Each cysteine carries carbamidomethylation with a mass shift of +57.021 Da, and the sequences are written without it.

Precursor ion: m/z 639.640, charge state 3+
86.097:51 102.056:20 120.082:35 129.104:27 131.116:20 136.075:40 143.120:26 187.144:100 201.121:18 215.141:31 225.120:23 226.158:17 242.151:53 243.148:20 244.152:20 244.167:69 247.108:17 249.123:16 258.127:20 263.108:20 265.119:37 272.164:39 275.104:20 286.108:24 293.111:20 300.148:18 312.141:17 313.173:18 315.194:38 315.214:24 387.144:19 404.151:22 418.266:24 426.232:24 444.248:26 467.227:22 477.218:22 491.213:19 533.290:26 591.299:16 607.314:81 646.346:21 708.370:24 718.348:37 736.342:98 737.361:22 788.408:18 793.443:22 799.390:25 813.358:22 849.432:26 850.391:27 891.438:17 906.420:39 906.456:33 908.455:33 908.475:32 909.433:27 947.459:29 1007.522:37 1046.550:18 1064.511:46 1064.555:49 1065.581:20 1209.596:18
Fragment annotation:
y2 244.167
y4 444.248
y6 736.342
y7 849.432
y8 906.456
y9 1007.522
b2 242.151
b5 607.314
b6 708.370
y1-H2O 129.104
y4-H2O 426.232
y6-H2O 718.348
b2-NH3 225.120
internal AFFT 467.227
imm. L/I 86.097
imm. E 102.056
imm. F 120.082
imm. Y 136.075
Shortlist:
- LQAFFTSDTGLEYEAPK [almost certain, 99%]
Elemental formula: C88H129N19O29
Calculated monoisotopic mass: 1915.9204 Da
Protein: DNA (cytosine-5)-methyltransferase 3B (DNMT3B, Q9UBC3)
Position in protein: 546-562
Protein's organism: Homo sapiens
Neutral mass: 1915.898 Da
Order not shown by the fragments: L1-Q2, A3-F5, S7-D8, E12-Y13, E14-A15, P16-K17

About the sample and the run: Organism: Homo sapiens. Protease: trypsin. Tandem mass spectra were obtained on TripleTOF 5600.